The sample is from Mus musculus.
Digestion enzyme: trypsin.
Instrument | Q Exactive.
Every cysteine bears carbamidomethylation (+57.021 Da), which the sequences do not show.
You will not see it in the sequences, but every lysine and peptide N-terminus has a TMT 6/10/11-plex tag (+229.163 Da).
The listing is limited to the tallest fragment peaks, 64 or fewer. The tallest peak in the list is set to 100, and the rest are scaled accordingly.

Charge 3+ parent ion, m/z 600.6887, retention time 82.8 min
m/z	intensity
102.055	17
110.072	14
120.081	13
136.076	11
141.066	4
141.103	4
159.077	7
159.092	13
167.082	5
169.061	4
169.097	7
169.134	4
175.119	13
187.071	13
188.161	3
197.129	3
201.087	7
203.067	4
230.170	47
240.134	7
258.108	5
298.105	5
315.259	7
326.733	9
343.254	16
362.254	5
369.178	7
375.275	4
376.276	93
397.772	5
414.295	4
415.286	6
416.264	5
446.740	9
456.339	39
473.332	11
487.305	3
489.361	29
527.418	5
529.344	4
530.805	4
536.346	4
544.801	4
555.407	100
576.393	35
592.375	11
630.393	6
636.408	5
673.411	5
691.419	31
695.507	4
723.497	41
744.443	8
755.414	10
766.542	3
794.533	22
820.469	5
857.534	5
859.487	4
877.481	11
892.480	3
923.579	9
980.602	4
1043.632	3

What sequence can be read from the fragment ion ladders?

The neutral mass is 1799.044 Da for the 3+ precursor at m/z 600.6887.

The y ions, taken from the C-terminus, build up from water plus a proton (19.018):
y1 376.276: +357.258 = K(+229.16)
y2 489.361: +113.085 = L/I
y3 576.393: +87.032 = S
y4 691.419: +115.026 = D
y5 820.469: +129.050 = E
y6 877.481: +57.012 = G
Taking the last y ion from MH+ leaves 922.57 = a gap of unknown composition

Take a proton (1.007) as the start and read the b series from the N-terminus:
b1 343.254: +342.247 = L/I with the terminal +229.16
b2 456.339: +113.085 = L/I
b3 555.407: +99.068 = V
b5 723.497: +168.090 = a gap, perhaps A + P
b6 794.533: +71.036 = A
b7 923.579: +129.046 = E
b8 980.602: +57.023 = G

Sequence with mass gaps: LLV[168.090 Da]AEGEDSLK. Leu and Ile weigh the same, so both are written L.

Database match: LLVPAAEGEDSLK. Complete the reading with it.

PA weighs 168.090, for the gap of 168.090.
Its calculated mass is 1799.045 Da, and the precursor gives 1799.044.

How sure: 99%
Assigned peaks:
mz,ion
376.276,y1+ +K
489.361,y2+ +L
576.393,y3+ +S
691.419,y4+ +D
820.469,y5+ +E
877.481,y6+ +G
343.254,b1+ +L
456.339,b2+ +L
555.407,b3+ +V
723.497,b5+ +PA
794.533,b6+ +A
923.579,b7+ +E
980.602,b8+ +G
673.411,y4-H2O+
315.259,a1+
527.418,a3+
695.507,a5+
766.542,a6+
141.103,int(PA-CO)
159.077,int(EG-CO)
169.061,int(EG-H2O)
169.097,int(PA)
169.134,int(VP-CO)
187.071,int(EG)
197.129,int(VP)
201.087,int(AE)
203.067,int(DS)
240.134,int(PAA)
258.108,int(AEG)
369.178,int(PAAE)
102.055,immonium E
230.170,tag ion